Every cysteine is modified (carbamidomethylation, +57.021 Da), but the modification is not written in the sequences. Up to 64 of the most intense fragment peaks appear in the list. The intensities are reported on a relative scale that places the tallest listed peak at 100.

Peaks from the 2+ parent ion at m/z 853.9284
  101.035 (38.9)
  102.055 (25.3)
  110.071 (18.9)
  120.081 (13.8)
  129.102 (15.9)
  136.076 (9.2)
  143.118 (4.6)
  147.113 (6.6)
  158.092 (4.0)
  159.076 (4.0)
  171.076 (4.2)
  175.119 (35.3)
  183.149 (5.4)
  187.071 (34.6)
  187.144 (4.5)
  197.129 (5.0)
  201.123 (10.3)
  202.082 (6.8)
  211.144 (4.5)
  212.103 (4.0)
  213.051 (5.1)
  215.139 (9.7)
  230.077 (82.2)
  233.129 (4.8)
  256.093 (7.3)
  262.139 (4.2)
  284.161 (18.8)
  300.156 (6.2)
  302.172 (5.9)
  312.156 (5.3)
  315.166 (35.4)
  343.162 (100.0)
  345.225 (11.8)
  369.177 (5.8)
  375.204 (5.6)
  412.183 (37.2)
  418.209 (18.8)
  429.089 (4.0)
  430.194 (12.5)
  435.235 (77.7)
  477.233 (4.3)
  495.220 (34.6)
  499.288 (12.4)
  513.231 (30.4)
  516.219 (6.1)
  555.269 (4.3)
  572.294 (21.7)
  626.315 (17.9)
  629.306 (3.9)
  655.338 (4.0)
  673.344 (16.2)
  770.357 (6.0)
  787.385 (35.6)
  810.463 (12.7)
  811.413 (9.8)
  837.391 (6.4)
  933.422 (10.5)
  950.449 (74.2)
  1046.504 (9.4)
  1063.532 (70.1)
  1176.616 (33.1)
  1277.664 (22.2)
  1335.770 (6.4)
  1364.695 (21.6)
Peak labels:
m/z 343.162: b3
m/z 230.077: b2
m/z 435.235: y3
m/z 950.449: y7
m/z 1063.532: y8
m/z 101.035: b1
m/z 412.183: b4-H2O
m/z 787.385: y6
m/z 315.166: a3
m/z 175.119: y1
m/z 1176.616: y9
m/z 513.231: b5-H2O
m/z 102.055: imm E
m/z 1277.664: y10
m/z 572.294: y4
m/z 1364.695: y11
m/z 110.071: imm H
m/z 284.161: internal LST-H2O
m/z 418.209: y3-NH3
m/z 626.315: b6-H2O
m/z 673.344: y5
m/z 430.194: b4
m/z 933.422: y7-NH3
m/z 201.123: internal LS
m/z 215.139: internal TL
m/z 1046.504: y8-NH3
m/z 136.076: imm Y
m/z 202.082: a2
m/z 516.219: internal YNTH
m/z 770.357: y6-NH3
m/z 302.172: internal LST
m/z 197.129: internal TL-H2O
m/z 187.144: internal TL-CO
m/z 555.269: y4-NH3
m/z 655.338: y5-H2O
m/z 158.092: y1-NH3
Top candidate: (+43.01)-GELSTLLYNTHPYR - 99%
Mods: carbamylation on the N-terminus | Elemental formula: C76H115N21O24 | Precursor mass error: -0.1 ppm | Intensity explained: 79% | Cleavages seen: 12 of 13 | Source protein: GPI-anchor transamidase component PIGT (PIGT, Q969N2) | Protein's organism: Homo sapiens

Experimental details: Sample source (organism): Homo sapiens. Conditions of this sample: clinical group: histologically normal; time: adult; material: CD4+ T cells; extract: basic reversed-phase peptide fractionation; method: basic reversed-phase fractionation, LTQ Orbitrap Velos; fraction: 17. Protease used: trypsin. Fragmentation | HCD.